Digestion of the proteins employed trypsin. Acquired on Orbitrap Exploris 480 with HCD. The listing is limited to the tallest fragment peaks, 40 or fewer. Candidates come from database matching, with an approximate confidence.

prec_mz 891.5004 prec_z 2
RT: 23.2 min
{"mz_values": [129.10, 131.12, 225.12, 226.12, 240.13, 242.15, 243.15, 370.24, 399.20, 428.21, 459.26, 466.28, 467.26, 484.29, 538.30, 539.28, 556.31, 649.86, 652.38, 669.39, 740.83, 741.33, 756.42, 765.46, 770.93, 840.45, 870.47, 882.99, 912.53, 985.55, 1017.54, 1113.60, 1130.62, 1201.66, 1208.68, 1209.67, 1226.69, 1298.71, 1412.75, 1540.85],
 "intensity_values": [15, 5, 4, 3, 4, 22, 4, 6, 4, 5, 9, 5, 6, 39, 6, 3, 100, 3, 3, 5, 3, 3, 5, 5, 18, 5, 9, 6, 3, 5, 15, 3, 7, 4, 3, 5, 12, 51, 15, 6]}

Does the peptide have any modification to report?
Negative.

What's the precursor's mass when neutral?
A neutral mass of 1780.986 Da follows from (m/z − 1.00728) × 2.

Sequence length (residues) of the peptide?
Length: 16 residues.

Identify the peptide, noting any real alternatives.
IQKNPALFNSLPPSQK
Estimated probability: 99%

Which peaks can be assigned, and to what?
556.31 → y5
1298.71 → y12
484.29 → b4
242.15 → b2
770.93 → y14++
1017.54 → y9
1412.75 → y13
129.10 → y1-H2O
1226.69 → b11
459.26 → y4
870.47 → y8
1130.62 → y10
538.30 → y5-H2O
370.24 → b3
882.99 → parent-NH3++
1540.85 → y14
467.26 → b4-NH3
1209.67 → b11-NH3
669.39 → y6
466.28 → b4-H2O
765.46 → b7
756.42 → y7
243.15 → internal KN
1201.66 → y11
225.12 → b2-NH3
649.86 → y12++
652.38 → b6
1208.68 → b11-H2O
912.53 → b8
539.28 → y5-NH3
1113.60 → b10

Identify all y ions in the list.
y4, y5, y6, y7, y8, y9, y10, y11, y12, y13 and y14.

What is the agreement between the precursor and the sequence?
Theoretical m/z 891.4991; mass error +1.5 ppm.

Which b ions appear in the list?
b2, b3, b4, b6, b7, b8, b10 and b11.